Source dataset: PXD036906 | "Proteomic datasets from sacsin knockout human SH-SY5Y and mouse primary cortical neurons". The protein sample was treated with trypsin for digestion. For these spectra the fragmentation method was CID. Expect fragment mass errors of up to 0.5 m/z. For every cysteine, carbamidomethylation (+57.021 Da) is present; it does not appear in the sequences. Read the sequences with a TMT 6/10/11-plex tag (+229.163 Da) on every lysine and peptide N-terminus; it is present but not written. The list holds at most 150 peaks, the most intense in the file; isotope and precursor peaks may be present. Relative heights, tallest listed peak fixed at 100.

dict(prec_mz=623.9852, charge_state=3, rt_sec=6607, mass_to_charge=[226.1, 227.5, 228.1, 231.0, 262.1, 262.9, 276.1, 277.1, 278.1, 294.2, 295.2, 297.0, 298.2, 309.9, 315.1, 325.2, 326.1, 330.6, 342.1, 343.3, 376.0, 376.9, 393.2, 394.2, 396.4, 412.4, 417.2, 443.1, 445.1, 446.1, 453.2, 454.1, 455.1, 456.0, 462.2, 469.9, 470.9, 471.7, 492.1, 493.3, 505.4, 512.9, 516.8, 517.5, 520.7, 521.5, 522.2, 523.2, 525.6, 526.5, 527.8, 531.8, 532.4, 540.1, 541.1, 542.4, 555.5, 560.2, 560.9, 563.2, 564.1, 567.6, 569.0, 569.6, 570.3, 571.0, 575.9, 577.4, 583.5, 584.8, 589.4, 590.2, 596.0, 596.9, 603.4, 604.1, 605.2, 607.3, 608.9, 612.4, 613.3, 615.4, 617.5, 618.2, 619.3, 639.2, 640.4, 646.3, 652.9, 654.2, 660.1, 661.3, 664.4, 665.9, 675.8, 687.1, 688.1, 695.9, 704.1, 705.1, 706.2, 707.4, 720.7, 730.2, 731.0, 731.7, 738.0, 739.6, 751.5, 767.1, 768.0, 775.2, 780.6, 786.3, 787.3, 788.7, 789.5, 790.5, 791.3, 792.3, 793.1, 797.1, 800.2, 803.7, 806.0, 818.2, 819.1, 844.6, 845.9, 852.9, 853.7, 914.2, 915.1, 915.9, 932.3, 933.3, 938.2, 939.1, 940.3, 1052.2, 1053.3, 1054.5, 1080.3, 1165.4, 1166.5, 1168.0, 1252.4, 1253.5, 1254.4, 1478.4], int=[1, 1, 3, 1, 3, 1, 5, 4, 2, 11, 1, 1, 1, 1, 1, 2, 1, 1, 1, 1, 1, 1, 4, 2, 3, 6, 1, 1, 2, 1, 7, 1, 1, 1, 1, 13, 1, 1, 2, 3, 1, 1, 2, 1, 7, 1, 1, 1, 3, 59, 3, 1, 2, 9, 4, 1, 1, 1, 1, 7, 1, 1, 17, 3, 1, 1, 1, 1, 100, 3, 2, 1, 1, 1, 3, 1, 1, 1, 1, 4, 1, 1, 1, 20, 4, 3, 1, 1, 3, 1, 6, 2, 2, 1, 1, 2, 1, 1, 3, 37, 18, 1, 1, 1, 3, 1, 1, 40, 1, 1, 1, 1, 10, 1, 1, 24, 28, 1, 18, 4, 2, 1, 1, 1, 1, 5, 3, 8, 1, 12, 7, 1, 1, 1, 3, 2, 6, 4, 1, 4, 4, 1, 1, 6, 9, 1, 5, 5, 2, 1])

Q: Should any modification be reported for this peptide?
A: No reportable modification.

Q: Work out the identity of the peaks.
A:
- b(7)++, 526.5
- b(8)++, 583.5
- y(6), 618.2
- y(6) isotope, 619.3
- b(4), 660.1
- b(4) isotope, 661.3
- y(7), 705.1
- y(7) isotope, 706.2
- b(12)++, 739.6
- b(13)++, 788.7
- b(5), 791.3
- b(5) isotope, 792.3
- y(8), 818.2
- y(8) isotope, 819.1
- b(14)++, 852.9
- y(9), 932.3
- y(9) isotope, 933.3
- b(6), 938.2
- b(6) isotope, 939.1
- b(7), 1052.2
- b(8), 1165.4
- b(9), 1252.4
- b(9) isotope, 1253.5

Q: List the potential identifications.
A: FDPAMFNISPGAVQF
How sure: almost certain, 99%

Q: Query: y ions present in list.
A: y6, y7, y8 and y9.